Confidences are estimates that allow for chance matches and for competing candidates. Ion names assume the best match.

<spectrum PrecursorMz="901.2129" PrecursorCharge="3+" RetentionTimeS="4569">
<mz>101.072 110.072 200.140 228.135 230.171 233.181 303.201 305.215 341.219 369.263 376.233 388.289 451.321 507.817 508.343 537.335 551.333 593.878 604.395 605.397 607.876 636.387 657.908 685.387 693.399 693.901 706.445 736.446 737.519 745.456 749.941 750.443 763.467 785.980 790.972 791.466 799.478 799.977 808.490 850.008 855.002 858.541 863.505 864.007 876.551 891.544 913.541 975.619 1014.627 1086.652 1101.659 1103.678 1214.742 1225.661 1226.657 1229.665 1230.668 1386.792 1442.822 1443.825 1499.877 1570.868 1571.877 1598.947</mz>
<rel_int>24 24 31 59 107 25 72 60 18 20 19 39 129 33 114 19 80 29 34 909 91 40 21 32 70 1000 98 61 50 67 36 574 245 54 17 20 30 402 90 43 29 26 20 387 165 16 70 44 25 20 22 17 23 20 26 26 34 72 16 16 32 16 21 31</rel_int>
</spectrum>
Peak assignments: 451.32 y1 +K[TMTpro], 508.34 y2 +G, 605.40 y3 +P, 303.20 y3++, 706.45 y4 +T, 763.47 y5 +G, 876.55 y6 +L, 975.62 y7 +V, 1103.68 y8 +Q, 737.52 b1 +[TMTpro]-K[TMTpro], 369.26 b1++, 1014.63 b3 +YN, 507.82 b3++, 1101.66 b4 +S, 551.33 b4++, 1214.74 b5 +L, 607.88 b5++, 636.39 b6++ +G, 1386.79 b7 +D, 693.90 b7++, 1499.88 b8 +L, 750.44 b8++, 1598.95 b9 +V, 799.98 b9++, 864.01 b10++ +Q, 913.54 b11++ +V, 745.46 y5-H2O, 858.54 y6-H2O, 1086.65 y8-NH3, 685.39 b7-NH3++, 790.97 b9-H2O++, 791.47 b9-NH3++, 855.00 b10-H2O++, 200.14 internal-VQ-CO, 228.14 internal-VQ, 341.22 internal-LVQ, 101.07 imm. Q, 305.22 whole tag
ID: [TMTpro]-K[TMTpro]YNSLGDLVQVLGTPGK[TMTpro]
Confidence: 0.99
Calculated monoisotopic mass: 2700.5996 Da
Precursor error: +6.4 ppm
Intensity explained: 85%
Bond coverage: 15 of 16
Neutral mass: 2700.617 Da
Order taken from the database: Y2-N3

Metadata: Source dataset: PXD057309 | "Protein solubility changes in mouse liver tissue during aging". This sample is of Mus musculus origin. Conditions of this sample: run type: fraction series; material: liver; fraction: 22. The protease used was trypsin. Which instrument and fragmentation? Orbitrap Exploris 480 and HCD.